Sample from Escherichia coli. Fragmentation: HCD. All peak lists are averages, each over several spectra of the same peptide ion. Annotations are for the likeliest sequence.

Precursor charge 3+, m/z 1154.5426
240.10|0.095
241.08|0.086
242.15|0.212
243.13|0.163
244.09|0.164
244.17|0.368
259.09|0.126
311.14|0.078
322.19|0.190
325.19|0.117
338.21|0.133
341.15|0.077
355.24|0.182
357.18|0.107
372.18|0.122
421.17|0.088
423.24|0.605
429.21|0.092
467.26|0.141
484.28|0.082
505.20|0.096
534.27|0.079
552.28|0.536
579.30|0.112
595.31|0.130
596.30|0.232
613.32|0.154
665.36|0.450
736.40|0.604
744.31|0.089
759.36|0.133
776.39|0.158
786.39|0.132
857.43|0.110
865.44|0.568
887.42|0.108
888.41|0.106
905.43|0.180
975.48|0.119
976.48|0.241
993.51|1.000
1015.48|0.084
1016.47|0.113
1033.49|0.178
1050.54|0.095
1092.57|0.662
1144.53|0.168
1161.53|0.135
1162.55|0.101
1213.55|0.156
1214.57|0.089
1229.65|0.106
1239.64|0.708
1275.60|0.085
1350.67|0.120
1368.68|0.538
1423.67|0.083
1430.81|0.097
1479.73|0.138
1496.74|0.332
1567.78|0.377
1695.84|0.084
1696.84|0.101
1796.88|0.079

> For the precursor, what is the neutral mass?
The expression (m/z − 1.00728) × 3 evaluates to 3460.606 Da.

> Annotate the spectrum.
- 322.19: y2 +FR
- 423.24: y3 +T
- 552.28: y4 +E
- 665.36: y5 +L
- 736.40: y6 +A
- 865.44: y7 +E
- 993.51: y8 +Q
- 1092.57: y9 +V
- 1239.64: y10 +F
- 1368.68: y11 +E
- 1496.74: y12 +Q
- 1567.78: y13 +A
- 1695.84: y14 +Q
- 1796.88: y15 +T
- 242.15: b2 +QL
- 355.24: b3 +L
- 484.28: b4 +E
- 613.32: b5 +E
- 776.39: b6 +Y
- 905.43: b7 +E
- 1033.49: b8 +Q
- 1275.60: b11 +QGG
- 534.27: y4-H2O
- 976.48: y8-NH3
- 1350.67: y11-H2O
- 1479.73: y12-NH3
- 338.21: b3-NH3
- 467.26: b4-NH3
- 595.31: b5-H2O
- 596.30: b5-NH3
- 759.36: b6-NH3
- 887.42: b7-H2O
- 888.41: b7-NH3
- 1015.48: b8-H2O
- 1016.47: b8-NH3
- 1144.53: b9-NH3
- 241.08: int(EE-H2O)
- 243.13: int(LE)
- 244.09: int(NE)
- 259.09: int(EE)
- 357.18: int(VQE)
- 372.18: int(LEE)
- 421.17: int(YEQ)
- 429.21: int(TQAQ)
- 1696.84: y14 isotope

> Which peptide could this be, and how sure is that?
QLLEEYEQQGGFNETQAQEFVQEALETFR (99%)

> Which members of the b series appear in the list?
b2, b3, b4, b5, b6, b7, b8 and b11.

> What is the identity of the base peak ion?
Identity of m/z 993.51: y8 - the last 8 residues (QEALETFR), charge 1+.